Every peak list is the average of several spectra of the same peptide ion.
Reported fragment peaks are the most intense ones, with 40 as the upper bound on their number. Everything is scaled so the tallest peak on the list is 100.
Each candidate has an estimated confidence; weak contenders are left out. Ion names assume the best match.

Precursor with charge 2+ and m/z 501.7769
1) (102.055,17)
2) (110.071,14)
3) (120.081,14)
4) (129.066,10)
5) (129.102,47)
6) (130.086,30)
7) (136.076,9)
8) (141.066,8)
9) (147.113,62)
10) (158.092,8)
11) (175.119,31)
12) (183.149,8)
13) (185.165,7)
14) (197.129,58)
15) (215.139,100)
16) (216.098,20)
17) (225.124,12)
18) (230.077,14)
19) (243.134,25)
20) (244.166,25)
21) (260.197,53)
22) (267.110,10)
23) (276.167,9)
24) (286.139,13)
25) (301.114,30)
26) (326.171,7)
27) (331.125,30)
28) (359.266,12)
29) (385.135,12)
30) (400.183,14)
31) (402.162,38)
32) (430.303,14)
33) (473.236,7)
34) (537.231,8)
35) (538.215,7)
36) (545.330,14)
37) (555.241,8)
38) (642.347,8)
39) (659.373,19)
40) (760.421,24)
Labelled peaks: {"215.139": "a2", "147.113": "y1", "260.197": "y2", "129.102": "y1-H2O", "402.162": "int. TNDA", "130.086": "y1-NH3", "301.114": "int. NDA", "331.125": "int. TND", "243.134": "b2", "760.421": "y7", "216.098": "int. TN", "659.373": "y6", "102.055": "a1", "545.330": "y5", "400.183": "int. NDAV", "230.077": "int. ND", "430.303": "y4", "286.139": "int. DAV", "225.124": "b2-H2O", "359.266": "y3", "642.347": "y6-NH3", "555.241": "b5-H2O", "326.171": "b3-H2O"}
Putative IDs: {"ELTNDAVIK": "secure, 99%"}
Mods: none; Monoisotopic mass: 1001.5393 Da; Share of listed intensity explained: 71%; Backbone bonds with an ion: 7 of 8; Protein: Cell division protein FtsZ (ftsZ, P0A9A6); Taxon: Escherichia coli; Residues whose order the peaks leave open: E1-L2

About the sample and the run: Sample origin: Escherichia coli. MS/MS fragmentation: HCD.